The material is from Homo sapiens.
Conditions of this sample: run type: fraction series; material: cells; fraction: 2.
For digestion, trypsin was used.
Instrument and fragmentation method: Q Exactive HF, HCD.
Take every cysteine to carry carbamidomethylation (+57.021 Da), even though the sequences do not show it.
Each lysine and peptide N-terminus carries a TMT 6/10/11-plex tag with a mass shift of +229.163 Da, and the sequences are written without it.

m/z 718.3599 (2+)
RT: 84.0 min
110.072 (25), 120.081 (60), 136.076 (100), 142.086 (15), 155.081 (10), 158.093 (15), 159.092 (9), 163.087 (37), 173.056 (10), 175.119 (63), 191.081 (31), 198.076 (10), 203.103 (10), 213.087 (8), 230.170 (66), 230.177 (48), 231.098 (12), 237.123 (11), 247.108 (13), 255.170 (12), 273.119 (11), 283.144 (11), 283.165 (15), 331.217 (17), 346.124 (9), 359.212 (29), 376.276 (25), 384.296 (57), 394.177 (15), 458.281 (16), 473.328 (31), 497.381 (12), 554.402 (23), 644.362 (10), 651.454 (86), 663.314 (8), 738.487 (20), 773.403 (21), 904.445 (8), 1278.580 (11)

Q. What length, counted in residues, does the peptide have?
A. Residues: 9.

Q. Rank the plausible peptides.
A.
* EVWEMELDR | 99%

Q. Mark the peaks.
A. 158.093 y1-17, 159.092 imm. W, 175.119 y1, 230.170 cleaved tag, 273.119 y2-17, 331.217 a1, 359.212 b1, 458.281 b2, 644.362 b3, 663.314 y5, 773.403 b4, 904.445 b5

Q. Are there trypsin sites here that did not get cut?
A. It has none.

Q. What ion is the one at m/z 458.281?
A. The signal at m/z 458.281 corresponds to b2, namely the first 2 residues (EV), charge 1+.

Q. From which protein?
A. RING finger protein 214 (RNF214, Q8ND24), residues 321 to 329.